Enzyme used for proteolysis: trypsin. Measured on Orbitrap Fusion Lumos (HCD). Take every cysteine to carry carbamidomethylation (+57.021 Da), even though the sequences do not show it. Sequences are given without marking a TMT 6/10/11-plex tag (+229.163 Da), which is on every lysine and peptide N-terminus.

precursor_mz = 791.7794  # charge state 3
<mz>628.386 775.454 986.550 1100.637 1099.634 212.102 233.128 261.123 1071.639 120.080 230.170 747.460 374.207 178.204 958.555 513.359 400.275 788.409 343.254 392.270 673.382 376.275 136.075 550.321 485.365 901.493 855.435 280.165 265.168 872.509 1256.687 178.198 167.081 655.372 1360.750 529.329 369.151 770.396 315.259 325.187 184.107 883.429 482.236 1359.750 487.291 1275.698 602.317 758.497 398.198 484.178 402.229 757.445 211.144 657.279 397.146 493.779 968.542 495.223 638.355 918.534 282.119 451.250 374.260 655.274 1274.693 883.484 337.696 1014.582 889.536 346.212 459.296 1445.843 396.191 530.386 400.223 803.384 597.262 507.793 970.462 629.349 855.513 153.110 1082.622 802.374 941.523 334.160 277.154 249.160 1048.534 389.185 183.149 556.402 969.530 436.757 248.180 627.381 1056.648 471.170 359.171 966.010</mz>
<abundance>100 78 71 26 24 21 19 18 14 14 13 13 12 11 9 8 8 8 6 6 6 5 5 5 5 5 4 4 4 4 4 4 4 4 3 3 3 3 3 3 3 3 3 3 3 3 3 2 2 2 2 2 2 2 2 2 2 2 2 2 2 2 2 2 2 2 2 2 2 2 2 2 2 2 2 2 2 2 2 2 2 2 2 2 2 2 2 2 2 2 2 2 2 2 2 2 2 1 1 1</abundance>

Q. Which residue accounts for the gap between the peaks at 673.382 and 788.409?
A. Difference 115.027, in line with aspartate (D) (residue mass 115.027).

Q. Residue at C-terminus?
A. Lysine, symbol K.

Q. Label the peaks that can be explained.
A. b4+ (628.386) | b5+ (775.454) | b7+ (986.550) | b8+ 13C (1100.637) | b8+ (1099.634) | internal-PN (212.102) | internal-PY-CO (233.128) | internal-PY (261.123) | a8+ (1071.639) | Imm-F (120.080) | tag ion (230.170) | a5+ (747.460) | internal-LPY (374.207) | a7+ (958.555) | b3+ (513.359) | b2+ (400.275) | y5+ (788.409) | b1+ (343.254) | y4+ (673.382) | y1+ (376.275) | Imm-Y (136.075) | a3+ (485.365) | y6+ (901.493) | y2++ (265.168) | b6+ (872.509) | y9-H2O+ (1256.687) | y4-H2O+ (655.372) | b10+ 13C (1360.750) | y2+ (529.329) | y5-H2O+ (770.396) | a1+ (315.259) | internal-PNL (325.187) | internal-PN-CO (184.107) | b10+ (1359.750) | internal-LPYL (487.291) | y9+ 13C (1275.698) | internal-PYLID (602.317) | b5-H2O+ (757.445) | internal-LP (211.144) | b7-H2O+ (968.542) | y6++ (451.250) | y9+ (1274.693) | y6-H2O+ (883.484) | y7+ (1014.582) | y7++ (507.793) | internal-YL (277.154) | internal-YL-CO (249.160) | internal-LP-CO (183.149) | b7-NH3+ (969.530) | internal-FPN (359.171)

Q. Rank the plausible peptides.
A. LGLDFPNLPYLIDGSH(ox)K [probable, 90%]

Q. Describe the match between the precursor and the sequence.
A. The theoretical m/z is 791.7788, which gives an error of +0.8 ppm.